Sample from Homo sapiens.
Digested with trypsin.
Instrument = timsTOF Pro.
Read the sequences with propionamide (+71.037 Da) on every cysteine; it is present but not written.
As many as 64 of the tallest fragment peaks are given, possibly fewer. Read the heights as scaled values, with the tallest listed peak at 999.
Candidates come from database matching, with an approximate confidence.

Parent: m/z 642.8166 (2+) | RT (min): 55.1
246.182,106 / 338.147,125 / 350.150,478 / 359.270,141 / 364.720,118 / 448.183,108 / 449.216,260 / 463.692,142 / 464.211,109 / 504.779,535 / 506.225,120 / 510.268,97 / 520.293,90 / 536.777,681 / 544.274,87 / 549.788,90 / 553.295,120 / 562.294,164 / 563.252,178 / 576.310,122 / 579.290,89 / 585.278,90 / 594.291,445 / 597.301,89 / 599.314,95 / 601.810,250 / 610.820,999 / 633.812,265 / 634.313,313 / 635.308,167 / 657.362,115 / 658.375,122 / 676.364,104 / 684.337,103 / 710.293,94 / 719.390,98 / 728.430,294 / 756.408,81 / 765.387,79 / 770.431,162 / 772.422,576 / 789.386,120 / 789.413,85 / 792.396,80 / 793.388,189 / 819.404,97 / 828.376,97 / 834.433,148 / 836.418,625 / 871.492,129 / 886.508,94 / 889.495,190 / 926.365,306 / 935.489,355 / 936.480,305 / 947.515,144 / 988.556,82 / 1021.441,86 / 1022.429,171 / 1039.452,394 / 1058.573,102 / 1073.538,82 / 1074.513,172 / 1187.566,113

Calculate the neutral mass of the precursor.
First m/z − 1.00728, then × 2: 1283.619 Da.

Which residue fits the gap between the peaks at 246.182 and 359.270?
A gap of 113.088 fits leucine or isoleucine (L/I), residue mass 113.084.

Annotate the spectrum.
precursor-CH4SO++ 610.820, y9++ 536.777, y7 836.418, y7-CH4SO 772.422, y9-CH4SO++ 504.779, b3 350.150, y10++ 594.291, b9 1039.452, y8 935.489, precursor-NH3++ 634.313, b8 926.365, precursor-H2O++ 633.812, b4 449.216, b5 563.252, b9-NH3 1022.429, y10-CH4SO++ 562.294, b8++ 463.692, y3 359.270, y8-CH4SO 871.492, y6-CH4SO 658.375, y10 1187.566, y2 246.182, b6 710.293, y10-H2O++ 585.278, b9-H2O 1021.441

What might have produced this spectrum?
PDHVNM[+15.9949]SELVK, 99%

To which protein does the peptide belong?
Microtubule-associated protein 1 light chain 3 alpha (MAP1LC3A, Q9H492), residues 55 to 65.

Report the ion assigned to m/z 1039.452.
m/z 1039.452 is identified as b9, representing the first 9 residues (PDHVNMSEL), charge 1+.

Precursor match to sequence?
The expected m/z is 642.8163, making the error +0.5 ppm.